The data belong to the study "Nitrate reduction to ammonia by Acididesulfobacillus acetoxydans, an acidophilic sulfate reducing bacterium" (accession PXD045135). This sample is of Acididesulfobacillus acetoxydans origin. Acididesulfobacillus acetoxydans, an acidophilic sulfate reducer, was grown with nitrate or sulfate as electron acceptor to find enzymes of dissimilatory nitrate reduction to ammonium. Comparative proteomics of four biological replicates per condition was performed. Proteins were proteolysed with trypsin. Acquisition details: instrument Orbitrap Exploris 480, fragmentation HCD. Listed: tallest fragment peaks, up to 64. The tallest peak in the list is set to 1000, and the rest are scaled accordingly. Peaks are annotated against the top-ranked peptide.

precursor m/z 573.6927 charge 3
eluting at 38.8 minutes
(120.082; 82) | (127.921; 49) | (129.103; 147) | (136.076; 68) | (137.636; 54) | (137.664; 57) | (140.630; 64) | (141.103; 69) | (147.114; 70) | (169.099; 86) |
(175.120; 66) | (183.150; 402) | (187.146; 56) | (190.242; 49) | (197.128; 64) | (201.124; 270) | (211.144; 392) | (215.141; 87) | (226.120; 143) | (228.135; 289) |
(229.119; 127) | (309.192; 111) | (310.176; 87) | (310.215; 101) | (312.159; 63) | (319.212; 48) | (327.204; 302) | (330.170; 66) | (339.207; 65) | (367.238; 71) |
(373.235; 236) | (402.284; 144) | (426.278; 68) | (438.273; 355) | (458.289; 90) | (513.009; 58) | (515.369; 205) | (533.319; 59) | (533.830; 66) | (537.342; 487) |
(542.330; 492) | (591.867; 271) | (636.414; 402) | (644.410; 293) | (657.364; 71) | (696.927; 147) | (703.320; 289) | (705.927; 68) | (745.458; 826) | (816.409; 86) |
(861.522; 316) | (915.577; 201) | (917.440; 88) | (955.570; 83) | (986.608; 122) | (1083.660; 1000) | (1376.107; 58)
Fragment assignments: 1083.66 = y10, 745.46 = y6, 542.33 = y10 2+, 537.34 = b5, 183.15 = a2, 636.41 = b6, 211.14 = b2, 438.27 = b4, 861.52 = b9, 327.20 = int(VQV), 644.41 = y5, 228.14 = int(VQ), 591.87 = y11 2+, 373.24 = y6 2+, 515.37 = y4, 915.58 = y8, 129.10 = y1-H2O, 696.93 = y13-NH3 2+, 402.28 = y3, 226.12 = int(PAG), 986.61 = y9, 310.22 = b3, 458.29 = y8 2+, 215.14 = int(IT), 169.10 = int(PA), 367.24 = int(VVPA), 147.11 = y1, 141.10 = int(PA-CO), 533.83 = y10-NH3 2+, 339.21 = int(PAGI), 197.13 = int(VP), 533.32 = y10-H2O 2+, 187.15 = int(IT-CO)
Shortlist:
1. PLVQVVPAGITEIVRK, probability 99%
Calculated mass: 1718.0454 Da
Precursor mass error: +6.3 ppm
Cleavages seen: 13 of 15
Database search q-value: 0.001
Measured neutral mass: 1718.056 Da
Specificity: one end was not made by the enzyme
Order taken from the database: P1-L2, V14-R15